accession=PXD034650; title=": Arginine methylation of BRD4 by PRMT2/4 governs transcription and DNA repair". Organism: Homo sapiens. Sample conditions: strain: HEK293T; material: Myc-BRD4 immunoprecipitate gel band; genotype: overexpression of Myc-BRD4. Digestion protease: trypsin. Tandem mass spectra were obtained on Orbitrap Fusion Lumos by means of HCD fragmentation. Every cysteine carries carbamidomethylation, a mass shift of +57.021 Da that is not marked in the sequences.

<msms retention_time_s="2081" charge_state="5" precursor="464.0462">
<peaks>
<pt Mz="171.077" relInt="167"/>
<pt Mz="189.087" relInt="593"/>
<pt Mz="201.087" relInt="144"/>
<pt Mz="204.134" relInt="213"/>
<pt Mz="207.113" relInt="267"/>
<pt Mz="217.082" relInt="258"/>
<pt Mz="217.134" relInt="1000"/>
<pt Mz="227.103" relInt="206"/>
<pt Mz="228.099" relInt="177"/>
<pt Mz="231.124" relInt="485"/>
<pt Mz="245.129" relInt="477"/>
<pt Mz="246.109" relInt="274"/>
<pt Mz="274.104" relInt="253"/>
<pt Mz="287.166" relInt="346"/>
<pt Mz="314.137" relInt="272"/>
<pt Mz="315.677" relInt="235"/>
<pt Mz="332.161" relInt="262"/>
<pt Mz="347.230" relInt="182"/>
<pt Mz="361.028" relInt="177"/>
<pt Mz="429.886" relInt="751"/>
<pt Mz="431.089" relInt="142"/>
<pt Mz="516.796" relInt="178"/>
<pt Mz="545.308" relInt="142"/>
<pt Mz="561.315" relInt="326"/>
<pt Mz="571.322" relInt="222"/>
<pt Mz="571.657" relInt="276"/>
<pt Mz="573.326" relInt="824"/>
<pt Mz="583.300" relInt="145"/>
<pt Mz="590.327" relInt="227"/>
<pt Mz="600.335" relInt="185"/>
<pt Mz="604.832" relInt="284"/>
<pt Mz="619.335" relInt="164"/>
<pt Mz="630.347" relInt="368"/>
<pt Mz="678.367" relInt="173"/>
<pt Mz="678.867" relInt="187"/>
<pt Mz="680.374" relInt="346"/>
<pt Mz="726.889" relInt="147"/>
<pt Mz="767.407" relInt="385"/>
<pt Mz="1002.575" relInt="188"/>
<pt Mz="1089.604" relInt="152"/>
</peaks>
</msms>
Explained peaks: -
Suggested sequence: no reliable match